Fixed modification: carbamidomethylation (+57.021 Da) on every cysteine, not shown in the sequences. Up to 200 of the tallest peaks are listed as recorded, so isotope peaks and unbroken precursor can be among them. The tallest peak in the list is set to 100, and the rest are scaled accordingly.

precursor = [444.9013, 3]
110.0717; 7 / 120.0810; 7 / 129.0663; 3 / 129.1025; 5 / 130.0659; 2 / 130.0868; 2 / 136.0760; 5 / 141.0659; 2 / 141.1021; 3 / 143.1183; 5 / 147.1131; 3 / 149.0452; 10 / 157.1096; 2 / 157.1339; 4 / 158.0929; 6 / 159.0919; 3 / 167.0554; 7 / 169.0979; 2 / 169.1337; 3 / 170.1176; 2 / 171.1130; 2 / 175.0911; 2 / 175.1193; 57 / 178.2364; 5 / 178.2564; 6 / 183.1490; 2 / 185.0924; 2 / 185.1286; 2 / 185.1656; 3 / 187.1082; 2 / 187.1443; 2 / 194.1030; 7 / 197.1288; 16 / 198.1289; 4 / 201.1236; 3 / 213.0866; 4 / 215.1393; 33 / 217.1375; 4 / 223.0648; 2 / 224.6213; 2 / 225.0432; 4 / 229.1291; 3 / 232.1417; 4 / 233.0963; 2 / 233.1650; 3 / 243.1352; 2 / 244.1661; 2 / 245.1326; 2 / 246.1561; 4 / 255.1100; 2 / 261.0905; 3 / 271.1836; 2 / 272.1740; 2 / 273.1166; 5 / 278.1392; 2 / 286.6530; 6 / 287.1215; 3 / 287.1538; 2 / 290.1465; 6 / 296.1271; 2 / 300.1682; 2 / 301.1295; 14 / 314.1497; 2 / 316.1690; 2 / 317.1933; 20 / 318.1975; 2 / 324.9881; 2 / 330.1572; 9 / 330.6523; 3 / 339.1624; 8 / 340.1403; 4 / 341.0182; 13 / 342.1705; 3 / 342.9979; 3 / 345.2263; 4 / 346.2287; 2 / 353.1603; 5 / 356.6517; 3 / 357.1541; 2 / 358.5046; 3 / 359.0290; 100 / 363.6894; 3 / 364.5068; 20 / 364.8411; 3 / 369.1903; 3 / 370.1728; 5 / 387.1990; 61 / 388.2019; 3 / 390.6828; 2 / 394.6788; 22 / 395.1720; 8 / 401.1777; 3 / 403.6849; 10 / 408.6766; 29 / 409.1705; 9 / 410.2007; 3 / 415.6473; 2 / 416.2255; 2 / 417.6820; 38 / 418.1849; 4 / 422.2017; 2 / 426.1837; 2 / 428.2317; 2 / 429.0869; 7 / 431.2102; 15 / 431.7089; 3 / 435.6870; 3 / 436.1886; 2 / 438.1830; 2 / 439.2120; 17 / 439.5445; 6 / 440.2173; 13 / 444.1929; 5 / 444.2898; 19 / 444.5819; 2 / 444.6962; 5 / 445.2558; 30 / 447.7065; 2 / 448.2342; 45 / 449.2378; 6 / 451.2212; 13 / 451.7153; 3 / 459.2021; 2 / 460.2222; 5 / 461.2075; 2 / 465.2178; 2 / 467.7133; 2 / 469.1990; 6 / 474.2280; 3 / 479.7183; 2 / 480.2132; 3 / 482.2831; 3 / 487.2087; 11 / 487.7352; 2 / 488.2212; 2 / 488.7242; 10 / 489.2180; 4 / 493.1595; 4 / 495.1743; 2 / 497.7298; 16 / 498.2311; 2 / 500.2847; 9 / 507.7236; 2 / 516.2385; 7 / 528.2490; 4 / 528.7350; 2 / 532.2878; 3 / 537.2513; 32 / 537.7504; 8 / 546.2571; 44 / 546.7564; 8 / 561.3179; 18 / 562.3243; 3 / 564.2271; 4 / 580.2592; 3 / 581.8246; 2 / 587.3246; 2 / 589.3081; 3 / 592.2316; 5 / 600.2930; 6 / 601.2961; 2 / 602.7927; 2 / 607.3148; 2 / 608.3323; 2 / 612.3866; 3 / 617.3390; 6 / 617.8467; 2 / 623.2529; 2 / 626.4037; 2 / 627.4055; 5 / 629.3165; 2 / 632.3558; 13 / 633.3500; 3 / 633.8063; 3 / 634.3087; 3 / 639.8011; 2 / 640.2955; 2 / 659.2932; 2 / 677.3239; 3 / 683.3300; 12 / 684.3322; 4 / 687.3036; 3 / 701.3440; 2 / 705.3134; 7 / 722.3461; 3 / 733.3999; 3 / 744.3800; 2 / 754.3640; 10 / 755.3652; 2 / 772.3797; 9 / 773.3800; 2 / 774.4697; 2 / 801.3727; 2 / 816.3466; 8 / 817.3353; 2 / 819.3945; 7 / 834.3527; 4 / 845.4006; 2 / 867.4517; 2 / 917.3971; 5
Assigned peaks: {"175.1193": "y1", "246.1561": "y2", "317.1933": "y3", "448.2342": "y4", "224.6213": "y4^2", "561.3179": "y5", "632.3558": "y6", "733.3999": "y7", "301.1295": "b2", "487.2087": "b3", "600.2930": "b4", "701.3440": "b5", "772.3797": "b6", "157.1096": "y1-H2O", "158.0929": "y1-NH3", "229.1291": "y2-NH3", "300.1682": "y3-NH3", "431.2102": "y4-NH3", "589.3081": "y10-H2O^2", "469.1990": "b3-H2O", "683.3300": "b5-H2O", "342.1705": "b5-H2O^2", "754.3640": "b6-H2O", "867.4517": "b7-H2O", "744.3800": "a6", "316.1690": "AIM internal", "110.0717": "imm H", "136.0760": "imm Y", "159.0919": "imm W", "318.1975": "y3 13C", "449.2378": "y4 13C", "562.3243": "y5 13C", "601.2961": "b4 13C", "684.3322": "b5-H2O 13C", "755.3652": "b6-H2O 13C", "773.3800": "b6 13C"}
Putative IDs:
- HYWLTAIMAAR	almost certain, 99%
Monoisotopic mass: 1331.6809 Da
Error: +0.9 ppm
Backbone bonds with an ion: 9 of 10
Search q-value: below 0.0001
Observed mass: 1331.682 Da
Order not fixed by the main ion series: H1-Y2

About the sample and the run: The sample material stems from Moorella thermoacetica ATCC 39073. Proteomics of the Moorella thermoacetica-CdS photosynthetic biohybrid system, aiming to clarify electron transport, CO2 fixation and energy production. The sample: strain: ATCC 39073. The protease here was trypsin. The instrument was Orbitrap Fusion Lumos, and the fragmentation method was HCD.